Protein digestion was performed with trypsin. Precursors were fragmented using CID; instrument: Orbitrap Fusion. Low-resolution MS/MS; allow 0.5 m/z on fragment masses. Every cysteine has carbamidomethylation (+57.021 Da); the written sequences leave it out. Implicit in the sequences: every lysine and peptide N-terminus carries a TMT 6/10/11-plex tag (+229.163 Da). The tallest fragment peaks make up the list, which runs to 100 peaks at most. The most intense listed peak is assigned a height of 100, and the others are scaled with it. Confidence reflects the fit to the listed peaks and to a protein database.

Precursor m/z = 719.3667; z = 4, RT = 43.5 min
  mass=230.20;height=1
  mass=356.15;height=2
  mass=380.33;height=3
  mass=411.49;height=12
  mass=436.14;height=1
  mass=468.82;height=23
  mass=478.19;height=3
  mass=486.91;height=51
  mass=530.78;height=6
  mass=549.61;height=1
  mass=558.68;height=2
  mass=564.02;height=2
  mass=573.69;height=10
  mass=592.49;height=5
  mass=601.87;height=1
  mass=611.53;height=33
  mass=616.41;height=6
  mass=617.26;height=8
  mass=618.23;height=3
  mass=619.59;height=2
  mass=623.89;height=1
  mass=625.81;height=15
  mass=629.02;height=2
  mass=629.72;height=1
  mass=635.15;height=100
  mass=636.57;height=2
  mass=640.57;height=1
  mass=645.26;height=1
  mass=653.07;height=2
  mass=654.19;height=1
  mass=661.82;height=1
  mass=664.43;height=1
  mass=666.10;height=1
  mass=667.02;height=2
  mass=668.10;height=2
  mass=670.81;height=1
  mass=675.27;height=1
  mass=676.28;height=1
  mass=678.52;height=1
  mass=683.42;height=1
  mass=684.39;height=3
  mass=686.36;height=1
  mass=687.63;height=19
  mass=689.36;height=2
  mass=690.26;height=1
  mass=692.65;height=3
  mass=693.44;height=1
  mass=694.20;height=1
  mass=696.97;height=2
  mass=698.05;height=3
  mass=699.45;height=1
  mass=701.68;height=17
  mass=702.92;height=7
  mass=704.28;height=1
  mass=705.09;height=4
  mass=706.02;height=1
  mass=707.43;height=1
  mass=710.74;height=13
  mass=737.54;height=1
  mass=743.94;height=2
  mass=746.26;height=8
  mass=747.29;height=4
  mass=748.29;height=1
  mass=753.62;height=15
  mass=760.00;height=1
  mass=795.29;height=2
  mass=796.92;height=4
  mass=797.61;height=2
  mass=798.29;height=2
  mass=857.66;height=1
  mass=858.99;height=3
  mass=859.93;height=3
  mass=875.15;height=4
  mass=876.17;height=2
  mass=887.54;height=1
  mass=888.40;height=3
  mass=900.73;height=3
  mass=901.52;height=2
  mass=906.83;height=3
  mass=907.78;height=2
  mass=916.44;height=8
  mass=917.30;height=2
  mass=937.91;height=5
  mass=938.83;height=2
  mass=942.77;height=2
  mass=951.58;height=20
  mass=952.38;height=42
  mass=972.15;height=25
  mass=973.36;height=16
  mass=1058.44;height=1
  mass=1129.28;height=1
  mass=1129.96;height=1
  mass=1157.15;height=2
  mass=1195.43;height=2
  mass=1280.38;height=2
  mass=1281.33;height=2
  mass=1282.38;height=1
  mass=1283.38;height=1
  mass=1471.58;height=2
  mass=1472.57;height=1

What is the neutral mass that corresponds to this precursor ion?
2873.438 Da, where the mass equals 4 times (m/z − 1.00728).

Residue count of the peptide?
A total of 22 residues.

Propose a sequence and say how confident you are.
GKDKDGDGEGAGGAPEEMPVDR (99%)

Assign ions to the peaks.
380.33 b3^2+; 486.91 y8^2+; 611.53 b13^3+; 617.26 y5; 618.23 y5 13C; 635.15 b14^3+; 710.74 b16^3+; 746.26 y6; 747.29 y6 13C; 753.62 b17^3+; 795.29 b9^2+; 875.15 y7; 876.17 y7 13C; 916.44 b13^2+; 952.38 b14^2+; 972.15 y8

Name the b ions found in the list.
b3, b9, b13, b14, b16 and b17.

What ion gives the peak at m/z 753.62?
mz=753.62; ion=b17^3+; description=the first 17 residues (GKDKDGDGEGAGGAPEE), charge 3+